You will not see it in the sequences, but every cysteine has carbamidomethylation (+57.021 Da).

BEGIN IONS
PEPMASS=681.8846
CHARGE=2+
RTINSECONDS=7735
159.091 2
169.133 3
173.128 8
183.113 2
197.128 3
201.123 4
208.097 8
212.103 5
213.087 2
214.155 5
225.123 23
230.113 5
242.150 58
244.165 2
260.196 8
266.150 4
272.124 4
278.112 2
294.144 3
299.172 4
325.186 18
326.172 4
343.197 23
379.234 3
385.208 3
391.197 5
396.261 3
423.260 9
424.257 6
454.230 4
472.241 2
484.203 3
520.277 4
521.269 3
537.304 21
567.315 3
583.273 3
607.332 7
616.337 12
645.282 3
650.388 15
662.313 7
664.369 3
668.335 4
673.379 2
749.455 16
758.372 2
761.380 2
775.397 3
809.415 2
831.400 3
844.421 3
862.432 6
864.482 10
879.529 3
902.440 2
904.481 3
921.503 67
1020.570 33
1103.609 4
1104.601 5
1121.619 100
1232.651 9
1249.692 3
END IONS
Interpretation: IQTVGDVINYLK
Confidence: very strong
Alternatives: none in contention
Modified residues: none | Elemental formula: C62H103N15O19 | Calculated mass: 1361.7555 Da | Share of listed intensity explained: 82% | Bond coverage: 9 of 11 | From protein: Acyl carrier protein (acpP, O67611) | Taxon: Aquifex aeolicus
Assignments: y10 (1121.619); y8 (921.503); b2 (242.150); y9 (1020.570); b3 (343.197); b2-NH3 (225.123); y4 (537.304); b3-H2O (325.186); y6 (749.455); y5 (650.388); y11-H2O++ (616.337); y7 (864.482); y3 (423.260); y11-NH3 (1232.651); TV-CO internal (173.128); y2 (260.196); b4-H2O (424.257); a2 (214.155); INY internal (391.197); QT internal (230.113); QT-H2O internal (212.103); y10-NH3 (1104.601); b3-NH3 (326.172); VGD internal (272.124); TV internal (201.123); y10-H2O (1103.609); y4-NH3 (520.277); y8-NH3 (904.481); GDVI internal (385.208); NY internal (278.112); TV-H2O internal (183.113)

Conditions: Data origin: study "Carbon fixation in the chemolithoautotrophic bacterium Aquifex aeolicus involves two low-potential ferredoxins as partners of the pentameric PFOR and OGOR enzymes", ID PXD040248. Sample from Aquifex aeolicus. Recorded for this sample: strain: VF5; material: cells; medium: SME mineral medium with thiosulfate under H2/CO2; time: late exponential phase; extract: total protein extract (5% SDS), S-Trap digestion. The digest was prepared with trypsin. MS/MS on Q Exactive, fragmentation by HCD.